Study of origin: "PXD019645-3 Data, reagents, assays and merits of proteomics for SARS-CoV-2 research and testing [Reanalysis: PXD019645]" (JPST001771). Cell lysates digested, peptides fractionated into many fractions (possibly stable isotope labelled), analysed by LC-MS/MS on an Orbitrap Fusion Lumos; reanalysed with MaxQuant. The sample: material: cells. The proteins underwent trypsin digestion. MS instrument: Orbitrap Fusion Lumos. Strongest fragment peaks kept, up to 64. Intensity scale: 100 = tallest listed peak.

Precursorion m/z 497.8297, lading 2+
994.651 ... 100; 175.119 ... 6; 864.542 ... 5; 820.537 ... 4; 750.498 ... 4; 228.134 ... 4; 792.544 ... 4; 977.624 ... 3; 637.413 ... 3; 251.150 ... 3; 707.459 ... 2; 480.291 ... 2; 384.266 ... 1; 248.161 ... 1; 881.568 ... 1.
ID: LNIRPLLR
Conf.: 0.99
Other contenders: n/a
Mods: none; Molecular formula: C45H83N15O10; Monoisotopic mass: 993.6447 Da; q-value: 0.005; Residues the ladder does not order: I3-L6
Fragment assignments:
| m/z | ion |
|---|---|
| 175.119 | y1 |
| 384.266 | y6++ |
| 881.568 | y7 |
| 228.134 | b2 |
| 707.459 | b6 |
| 820.537 | b7 |
| 637.413 | y5-NH3 |
| 750.498 | y6-NH3 |
| 864.542 | y7-NH3 |
| 480.291 | b4-NH3 |
| 792.544 | a7 |
| 994.651 | prec |